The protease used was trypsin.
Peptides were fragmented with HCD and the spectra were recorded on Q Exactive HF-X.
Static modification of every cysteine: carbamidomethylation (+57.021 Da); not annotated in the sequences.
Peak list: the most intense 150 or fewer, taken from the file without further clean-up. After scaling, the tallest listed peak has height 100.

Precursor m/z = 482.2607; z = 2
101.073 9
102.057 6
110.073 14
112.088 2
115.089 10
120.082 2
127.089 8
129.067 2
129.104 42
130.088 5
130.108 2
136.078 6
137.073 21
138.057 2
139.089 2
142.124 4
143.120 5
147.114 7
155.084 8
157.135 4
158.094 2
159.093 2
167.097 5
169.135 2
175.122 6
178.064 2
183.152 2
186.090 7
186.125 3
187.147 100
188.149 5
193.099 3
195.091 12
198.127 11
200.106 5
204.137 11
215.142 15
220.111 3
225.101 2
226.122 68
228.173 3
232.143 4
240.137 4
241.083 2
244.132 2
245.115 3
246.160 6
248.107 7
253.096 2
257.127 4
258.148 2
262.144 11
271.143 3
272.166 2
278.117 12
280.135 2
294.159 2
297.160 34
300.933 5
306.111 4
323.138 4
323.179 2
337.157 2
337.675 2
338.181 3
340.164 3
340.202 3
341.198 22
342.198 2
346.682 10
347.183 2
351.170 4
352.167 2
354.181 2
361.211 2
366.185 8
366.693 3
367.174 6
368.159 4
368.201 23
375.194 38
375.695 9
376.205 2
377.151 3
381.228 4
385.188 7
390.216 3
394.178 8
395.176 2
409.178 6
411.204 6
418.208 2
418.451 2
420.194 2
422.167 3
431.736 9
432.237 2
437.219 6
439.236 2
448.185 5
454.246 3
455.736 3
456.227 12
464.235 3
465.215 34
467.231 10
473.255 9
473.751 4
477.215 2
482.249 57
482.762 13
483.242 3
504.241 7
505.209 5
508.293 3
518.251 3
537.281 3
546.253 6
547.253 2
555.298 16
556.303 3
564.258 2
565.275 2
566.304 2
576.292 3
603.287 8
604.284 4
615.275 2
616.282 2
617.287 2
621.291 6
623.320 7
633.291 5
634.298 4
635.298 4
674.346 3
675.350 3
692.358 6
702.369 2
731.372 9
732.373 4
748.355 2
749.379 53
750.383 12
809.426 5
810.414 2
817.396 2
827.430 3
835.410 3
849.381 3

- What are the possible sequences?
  {"TIGHVDHGK": "99%"}

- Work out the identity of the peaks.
  110.07 = immonium H | 129.10 = y1-H2O | 130.09 = y1-NH3 | 130.11 = y1-H2O isotope | 147.11 = y1 | 186.13 = y2-H2O | 187.15 = a2 | 188.15 = a2 isotope | 204.14 = y2 | 215.14 = b2 | 272.17 = b3 | 294.16 = int GHV | 337.68 = y6-H2O^2 | 341.20 = y3 | 342.20 = y3 isotope | 346.68 = y6^2 | 347.18 = y6^2 isotope | 352.17 = int HVD | 366.19 = y7-H2O^2 | 375.19 = y7^2 | 375.70 = y7^2 isotope | 431.74 = y8^2 | 432.24 = y8^2 isotope | 456.23 = y4 | 473.26 = parent-H2O^2 | 473.75 = parent-NH3^2 | 508.29 = b5 | 537.28 = y5-H2O | 555.30 = y5 | 556.30 = y5 isotope | 623.32 = b6 | 674.35 = y6-H2O | 675.35 = y6-H2O isotope | 692.36 = y6 | 731.37 = y7-H2O | 732.37 = y7-H2O isotope | 749.38 = y7 | 750.38 = y7 isotope

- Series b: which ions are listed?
  b2, b3, b5 and b6.

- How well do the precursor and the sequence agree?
  The m/z calculates to 482.2540, so the error is +14.0 ppm.

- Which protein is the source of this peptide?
  Elongation factor Tu (tuf, A0AB35FZS1, Leuconostoc gelidum), residues 17 to 25; the same sequence is also encoded elsewhere (other genes: 4).